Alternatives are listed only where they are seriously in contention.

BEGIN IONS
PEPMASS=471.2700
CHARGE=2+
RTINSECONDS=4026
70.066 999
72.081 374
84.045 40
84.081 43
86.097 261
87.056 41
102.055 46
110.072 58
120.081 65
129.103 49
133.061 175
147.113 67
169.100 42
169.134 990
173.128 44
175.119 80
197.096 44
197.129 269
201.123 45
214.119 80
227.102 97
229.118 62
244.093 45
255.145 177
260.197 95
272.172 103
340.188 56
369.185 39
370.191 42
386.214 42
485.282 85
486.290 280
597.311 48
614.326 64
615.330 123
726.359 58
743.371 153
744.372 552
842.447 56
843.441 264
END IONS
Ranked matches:
#1 VNEIPEIK, probability 0.98
Modified residues: none | Molecular formula: C42H72N10O14 | Monoisotopic mass: 940.5229 Da | Precursor error: +2.7 ppm | Explained intensity: 39% | Cleavages seen: 4 of 7 | Source protein: glutathione transferase (gst-24, Q93694) | Residues: 191-198 | Protein's organism: Caenorhabditis elegans | Order taken from the database: V1-N2, E3-I4, P5-E6
Assignments: 70.07 imm. P | 72.08 imm. V | 84.05 imm. E-H2O | 84.08 imm. K-NH3 | 86.10 imm. L/I | 87.06 imm. N | 102.06 imm. E | 129.10 y1-H2O | 147.11 y1 | 214.12 b2 | 260.20 y2 | 340.19 internal EIP | 486.29 y4

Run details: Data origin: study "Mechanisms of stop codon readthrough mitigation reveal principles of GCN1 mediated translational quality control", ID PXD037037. Species in the dataset: Caenorhabditis elegans and Homo sapiens. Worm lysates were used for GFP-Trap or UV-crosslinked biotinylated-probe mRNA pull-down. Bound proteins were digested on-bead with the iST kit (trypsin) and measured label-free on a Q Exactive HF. Proteolysis was carried out with trypsin. Acquired on Q Exactive HF with HCD.